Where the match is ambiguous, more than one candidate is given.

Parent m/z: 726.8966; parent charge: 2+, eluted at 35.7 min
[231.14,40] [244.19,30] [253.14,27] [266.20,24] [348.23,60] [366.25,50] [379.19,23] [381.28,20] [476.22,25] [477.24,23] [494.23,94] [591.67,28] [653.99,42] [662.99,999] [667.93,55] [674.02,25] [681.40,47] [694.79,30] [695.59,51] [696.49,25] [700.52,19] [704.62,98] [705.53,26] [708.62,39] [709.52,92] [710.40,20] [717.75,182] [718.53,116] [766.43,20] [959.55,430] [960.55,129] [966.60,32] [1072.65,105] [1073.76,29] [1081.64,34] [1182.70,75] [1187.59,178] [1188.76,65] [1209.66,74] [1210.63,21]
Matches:
#1 KHDIPVYINEPK | 99%
PTMs: none | Calculated monoisotopic mass: 1451.7773 Da | Error: +1.0 ppm | Share of listed intensity explained: 70% | Bonds covered: 6 of 11 | Measured neutral mass: 1451.779 Da
Explained peaks: y11++ 662.99 | y8 959.55 | parent-H2O++ 717.75 | y10 1187.59 | y8 iso1 960.55 | y9 1072.65 | b4 494.23 | b10 1209.66 | y10 iso1 1188.76 | b8 966.60 | y2 244.19 | y9 iso1 1073.76 | b4-H2O 476.22 | b2 266.20 | b10 iso1 1210.63 | b3 381.28

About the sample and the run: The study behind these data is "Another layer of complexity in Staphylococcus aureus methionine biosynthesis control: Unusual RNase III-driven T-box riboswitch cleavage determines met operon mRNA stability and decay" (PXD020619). Taxon: Staphylococcus aureus subsp. aureus str. Newman. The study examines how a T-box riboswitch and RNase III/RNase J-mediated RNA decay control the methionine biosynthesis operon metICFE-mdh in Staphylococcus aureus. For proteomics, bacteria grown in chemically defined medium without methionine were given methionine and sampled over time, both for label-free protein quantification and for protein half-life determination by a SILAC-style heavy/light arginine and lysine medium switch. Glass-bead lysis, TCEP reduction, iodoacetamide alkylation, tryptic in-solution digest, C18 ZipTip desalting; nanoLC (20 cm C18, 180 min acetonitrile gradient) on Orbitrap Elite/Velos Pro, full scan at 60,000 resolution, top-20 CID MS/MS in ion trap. Cleaved with trypsin. Precursors were fragmented using CID. MS2 resolution: low (0.5 m/z tolerance).